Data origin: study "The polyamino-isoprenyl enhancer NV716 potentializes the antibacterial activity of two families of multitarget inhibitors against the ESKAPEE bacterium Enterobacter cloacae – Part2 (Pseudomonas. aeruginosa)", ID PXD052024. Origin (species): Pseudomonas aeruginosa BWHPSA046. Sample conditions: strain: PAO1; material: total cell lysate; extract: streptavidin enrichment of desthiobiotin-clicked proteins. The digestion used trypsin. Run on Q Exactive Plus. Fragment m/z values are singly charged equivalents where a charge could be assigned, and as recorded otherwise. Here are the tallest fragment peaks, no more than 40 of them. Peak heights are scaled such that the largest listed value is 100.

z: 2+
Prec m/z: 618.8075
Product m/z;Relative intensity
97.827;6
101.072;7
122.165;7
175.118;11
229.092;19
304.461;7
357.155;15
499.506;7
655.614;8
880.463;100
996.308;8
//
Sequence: NNQPITQHER [fairly confident, 90%]
PTMs: none
Monoisotopic mass: 1235.6007 Da
Explained intensity: 78%
Bonds covered: 3 of 9
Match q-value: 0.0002
Protein match: Methyl-accepting chemotaxis protein Aer (aer, Q9I3F6)
Residues: 3-12
Species: Pseudomonas aeruginosa
Matched peaks:
  101.072 imm. Q
  175.118 y1
  229.092 b2
  357.155 b3
  880.463 y7